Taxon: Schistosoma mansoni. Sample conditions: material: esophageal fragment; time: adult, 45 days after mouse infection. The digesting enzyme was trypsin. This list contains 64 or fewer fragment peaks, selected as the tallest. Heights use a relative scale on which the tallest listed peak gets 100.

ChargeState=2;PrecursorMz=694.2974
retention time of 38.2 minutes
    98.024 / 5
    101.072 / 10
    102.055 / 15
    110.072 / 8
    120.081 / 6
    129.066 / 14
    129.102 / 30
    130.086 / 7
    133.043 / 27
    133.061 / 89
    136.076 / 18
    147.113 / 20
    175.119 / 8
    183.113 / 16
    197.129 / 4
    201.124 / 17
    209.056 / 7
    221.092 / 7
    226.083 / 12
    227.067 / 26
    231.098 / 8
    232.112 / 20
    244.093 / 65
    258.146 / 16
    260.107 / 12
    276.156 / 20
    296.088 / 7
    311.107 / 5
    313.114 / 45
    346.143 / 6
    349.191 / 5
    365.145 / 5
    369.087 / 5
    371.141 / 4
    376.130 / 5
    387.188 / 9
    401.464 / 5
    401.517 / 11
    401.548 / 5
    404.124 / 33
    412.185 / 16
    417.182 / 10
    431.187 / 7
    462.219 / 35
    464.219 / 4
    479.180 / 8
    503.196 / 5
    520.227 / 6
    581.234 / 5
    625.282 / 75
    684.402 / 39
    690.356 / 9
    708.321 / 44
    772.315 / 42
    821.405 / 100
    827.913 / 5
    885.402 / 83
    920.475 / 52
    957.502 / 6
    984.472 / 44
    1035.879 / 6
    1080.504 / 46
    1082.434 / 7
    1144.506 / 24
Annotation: 101.072: Q immonium; 102.055: E immonium; 129.102: y1-H2O; 130.086: y1-NH3; 133.043: C(cam) immonium; 136.076: Y immonium; 147.113: y1; 221.092: internal YG; 226.083: b2-H2O; 227.067: b2-NH3; 232.112: internal C(cam)V-CO; 244.093: b2; 258.146: y2-H2O; 260.107: internal C(cam)V; 276.156: y2; 311.107: internal M(ox)Y; 376.130: a3; 387.188: y3-H2O; 404.124: b3; 462.219: y4; 479.180: internal YGEE; 503.196: b4; 520.227: internal C(cam)VLM(ox); 625.282: y5; 708.321: y6-CH4SO; 772.315: y6; 821.405: y7-CH4SO; 885.402: y7; 920.475: y8-CH4SO; 984.472: y8; 1080.504: y9-CH4SO; 1144.506: y9
Top candidate: DQC(cam)VLM(ox)YGEEK - 99%
Chemical formula: C57H90N14O22S2 | Precursor error: +0.5 ppm | Explained intensity: 70% | Bond coverage: 8 of 10 | Source protein: Cytochrome c oxidase copper chaperone (A0A5K4EZL7) | Protein positions: 39-49 | Neutral mass: 1386.580 Da